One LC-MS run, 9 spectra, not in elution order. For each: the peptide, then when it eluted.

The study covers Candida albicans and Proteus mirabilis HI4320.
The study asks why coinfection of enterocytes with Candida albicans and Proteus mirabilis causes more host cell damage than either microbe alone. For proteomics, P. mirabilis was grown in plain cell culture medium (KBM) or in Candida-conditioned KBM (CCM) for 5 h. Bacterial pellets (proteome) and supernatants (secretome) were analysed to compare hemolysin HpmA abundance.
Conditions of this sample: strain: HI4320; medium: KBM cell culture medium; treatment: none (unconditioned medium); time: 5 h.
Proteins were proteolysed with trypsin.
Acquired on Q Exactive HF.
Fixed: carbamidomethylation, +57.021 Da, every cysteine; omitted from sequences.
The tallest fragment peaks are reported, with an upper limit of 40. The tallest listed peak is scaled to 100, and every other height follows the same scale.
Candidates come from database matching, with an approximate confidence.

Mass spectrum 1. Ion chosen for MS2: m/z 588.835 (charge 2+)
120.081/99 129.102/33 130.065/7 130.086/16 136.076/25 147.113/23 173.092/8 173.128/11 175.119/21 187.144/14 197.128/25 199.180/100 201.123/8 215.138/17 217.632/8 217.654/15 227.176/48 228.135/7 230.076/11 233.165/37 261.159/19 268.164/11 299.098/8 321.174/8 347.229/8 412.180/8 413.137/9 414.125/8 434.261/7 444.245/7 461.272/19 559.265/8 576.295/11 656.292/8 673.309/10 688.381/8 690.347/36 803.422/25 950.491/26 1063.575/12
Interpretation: ILFINDNSLK
Confidence: secure, 99%
Annotation: 120.081 imm(F), 129.102 y1-H2O, 130.086 y1-NH3, 147.113 y1, 173.128 SL-CO internal, 199.180 a2, 201.123 SL internal, 227.176 b2, 228.135 IN internal, 230.076 ND internal, 233.165 LF-CO internal, 261.159 LF internal, 347.229 y3, 444.245 y4-NH3, 461.272 y4, 559.265 y5-NH3, 576.295 y5, 673.309 y6-NH3, 690.347 y6, 803.422 y7, 950.491 y8, 1063.575 y9
Retention time: 92.1 min

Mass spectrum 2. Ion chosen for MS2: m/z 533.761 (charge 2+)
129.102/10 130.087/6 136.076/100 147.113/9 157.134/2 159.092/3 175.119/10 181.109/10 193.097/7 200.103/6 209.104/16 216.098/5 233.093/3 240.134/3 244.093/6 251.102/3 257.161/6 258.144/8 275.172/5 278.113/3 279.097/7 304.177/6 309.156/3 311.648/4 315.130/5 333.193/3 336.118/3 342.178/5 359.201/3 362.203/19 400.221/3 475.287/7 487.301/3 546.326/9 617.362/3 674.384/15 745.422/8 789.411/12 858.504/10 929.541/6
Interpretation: GGYDGAALSQK
Confidence: secure, 99%
Annotation: 129.102 y1-H2O, 130.087 y1-NH3, 136.076 imm(Y), 147.113 y1, 200.103 GAA internal, 216.098 SQ internal, 244.093 DGA internal, 251.102 YD-CO internal, 257.161 y2-H2O, 258.144 y2-NH3, 275.172 y2, 278.113 b3, 279.097 YD internal, 315.130 DGAA internal, 336.118 GYD internal, 362.203 y3, 400.221 ALSQ internal, 475.287 y4, 546.326 y5, 617.362 y6, 674.384 y7, 789.411 y8
Retention time: 24.2 min

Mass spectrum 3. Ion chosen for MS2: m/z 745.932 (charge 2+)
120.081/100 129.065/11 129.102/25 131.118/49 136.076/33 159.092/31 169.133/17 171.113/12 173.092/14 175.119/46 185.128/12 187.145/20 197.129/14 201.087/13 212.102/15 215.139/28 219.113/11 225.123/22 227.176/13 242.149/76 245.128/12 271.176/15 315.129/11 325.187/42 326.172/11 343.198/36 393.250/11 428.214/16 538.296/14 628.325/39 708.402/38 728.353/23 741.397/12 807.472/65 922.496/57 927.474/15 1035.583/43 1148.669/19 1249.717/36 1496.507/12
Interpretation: LQTLIDVGLSYIR
Confidence: secure, 99%
Annotation: 136.076 imm(Y), 171.113 GL internal, 175.119 y1, 187.145 TL-CO internal, 197.129 TL-H2O internal, 215.139 TL internal, 225.123 b2-NH3, 227.176 LI internal, 242.149 b2, 271.176 y2-NH3, 325.187 b3-H2O, 326.172 b3-NH3, 343.198 b3, 538.296 y4, 708.402 y6, 807.472 y7, 922.496 y8, 1035.583 y9, 1148.669 y10, 1249.717 y11
Retention time: 156.0 min

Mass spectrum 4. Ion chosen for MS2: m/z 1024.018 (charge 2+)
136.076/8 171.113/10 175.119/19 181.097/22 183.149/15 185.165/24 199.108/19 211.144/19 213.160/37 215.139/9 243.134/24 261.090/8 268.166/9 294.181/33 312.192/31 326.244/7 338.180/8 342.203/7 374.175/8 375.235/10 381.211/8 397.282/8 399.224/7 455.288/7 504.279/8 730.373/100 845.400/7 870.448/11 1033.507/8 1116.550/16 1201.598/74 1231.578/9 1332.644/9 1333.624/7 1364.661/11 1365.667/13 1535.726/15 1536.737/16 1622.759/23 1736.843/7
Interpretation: LPTLSGNYPAYYQQIYR
Confidence: secure, 99%
Annotation: 136.076 imm(Y), 175.119 y1, 183.149 a2, 211.144 b2, 294.181 b3-H2O, 312.192 b3, 338.180 y2, 399.224 PTLS internal, 870.448 y6, 1033.507 y7, 1201.598 y9, 1364.661 y10, 1365.667 y10 M+1, 1535.726 y12, 1536.737 y12 M+1, 1622.759 y13
Retention time: 136.5 min

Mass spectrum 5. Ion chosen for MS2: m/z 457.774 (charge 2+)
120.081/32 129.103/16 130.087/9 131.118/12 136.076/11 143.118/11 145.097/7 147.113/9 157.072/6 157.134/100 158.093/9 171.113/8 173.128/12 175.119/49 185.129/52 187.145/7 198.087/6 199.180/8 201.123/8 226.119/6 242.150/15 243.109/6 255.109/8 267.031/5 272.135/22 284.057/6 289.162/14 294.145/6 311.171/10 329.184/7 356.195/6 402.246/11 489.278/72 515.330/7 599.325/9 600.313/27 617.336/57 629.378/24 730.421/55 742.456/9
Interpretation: ALLQSINR
Confidence: secure, 99%
Annotation: 157.134 a2, 158.093 y1-NH3, 173.128 SI-CO internal, 175.119 y1, 185.129 b2, 201.123 SI internal, 242.150 LQ internal, 272.135 y2-NH3, 289.162 y2, 311.171 LQS-H2O internal, 329.184 LQS internal, 402.246 y3, 489.278 y4, 599.325 y5-H2O, 600.313 y5-NH3, 617.336 y5, 730.421 y6
Retention time: 37.3 min

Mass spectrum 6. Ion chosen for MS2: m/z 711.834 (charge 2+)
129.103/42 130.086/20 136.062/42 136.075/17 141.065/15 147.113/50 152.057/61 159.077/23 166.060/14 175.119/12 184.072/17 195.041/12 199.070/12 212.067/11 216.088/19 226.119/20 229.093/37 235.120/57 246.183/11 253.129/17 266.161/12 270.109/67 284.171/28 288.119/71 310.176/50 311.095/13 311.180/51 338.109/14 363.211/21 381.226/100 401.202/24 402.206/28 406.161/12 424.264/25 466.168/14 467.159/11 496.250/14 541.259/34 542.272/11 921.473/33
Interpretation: NNGSEPQSLDPHK
Confidence: secure, 99%
Annotation: 129.103 y1-H2O, 130.086 y1-NH3, 147.113 y1, 212.067 b2-NH3, 229.093 b2, 266.161 y2-H2O, 284.171 y2, 363.211 y3-H2O, 381.226 y3, 496.250 y4, 541.259 PQSLD internal, 921.473 y8
Retention time: 19.1 min

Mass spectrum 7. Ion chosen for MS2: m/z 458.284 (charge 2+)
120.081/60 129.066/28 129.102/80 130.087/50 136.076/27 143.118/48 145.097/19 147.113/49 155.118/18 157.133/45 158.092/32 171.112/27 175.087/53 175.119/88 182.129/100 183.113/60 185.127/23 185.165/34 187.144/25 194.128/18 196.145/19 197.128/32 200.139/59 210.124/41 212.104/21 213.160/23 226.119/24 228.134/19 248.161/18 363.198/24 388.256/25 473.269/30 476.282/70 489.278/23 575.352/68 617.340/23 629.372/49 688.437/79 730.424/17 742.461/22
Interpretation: QVIVLTSR
Confidence: secure, 99%
Annotation: 158.092 y1-NH3, 175.119 y1, 200.139 a2, 210.124 b2-H2O, 228.134 b2, 363.198 y3, 476.282 y4, 575.352 y5, 688.437 y6
Retention time: 39.8 min

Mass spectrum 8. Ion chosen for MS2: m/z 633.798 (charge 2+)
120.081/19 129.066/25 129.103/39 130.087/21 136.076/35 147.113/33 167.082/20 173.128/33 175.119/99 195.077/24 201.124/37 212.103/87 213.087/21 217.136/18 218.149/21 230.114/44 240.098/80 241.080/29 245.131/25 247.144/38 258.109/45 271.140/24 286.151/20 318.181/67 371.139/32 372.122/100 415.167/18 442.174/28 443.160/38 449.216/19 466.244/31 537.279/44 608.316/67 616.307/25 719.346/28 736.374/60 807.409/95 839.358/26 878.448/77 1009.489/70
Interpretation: QEMAAQAAYQR
Confidence: secure, 99%
Annotation: 136.076 imm(Y), 175.119 y1, 230.114 a2, 240.098 b2-H2O, 241.080 b2-NH3, 258.109 b2, 271.140 AAQ internal, 286.151 y2-NH3, 371.139 b3-H2O, 372.122 b3-NH3, 442.174 b4-H2O, 443.160 b4-NH3, 449.216 y3-NH3, 466.244 y3, 537.279 y4, 608.316 y5, 719.346 y6-NH3, 736.374 y6, 807.409 y7, 878.448 y8, 1009.489 y9
Retention time: 24.7 min

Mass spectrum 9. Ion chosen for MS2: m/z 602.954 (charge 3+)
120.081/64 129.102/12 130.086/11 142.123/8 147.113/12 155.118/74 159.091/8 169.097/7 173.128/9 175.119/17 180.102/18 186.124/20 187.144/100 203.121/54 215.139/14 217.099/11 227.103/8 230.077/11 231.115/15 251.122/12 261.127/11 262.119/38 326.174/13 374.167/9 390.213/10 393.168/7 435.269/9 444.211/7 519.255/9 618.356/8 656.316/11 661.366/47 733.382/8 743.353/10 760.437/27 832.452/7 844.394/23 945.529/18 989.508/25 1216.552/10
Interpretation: VMFNVGDTVTSHEGWK
Confidence: secure, 99%
Annotation: 120.081 imm(F), 129.102 y1-H2O, 130.086 y1-NH3, 147.113 y1, 159.091 imm(W), 203.121 a2, 231.115 b2, 390.213 y3, 519.255 y4, 656.316 y5, 743.353 y6, 844.394 y7, 1216.552 y11
Apparently also in the isolation window: TINDVPEFIR, charge 2, m/z 602.32; its peaks: 175.119 y1, 215.139 b2, 435.269 y3, 444.211 b4, 661.366 y5, 760.437 y6, 989.508 y8
Retention time: 80.9 min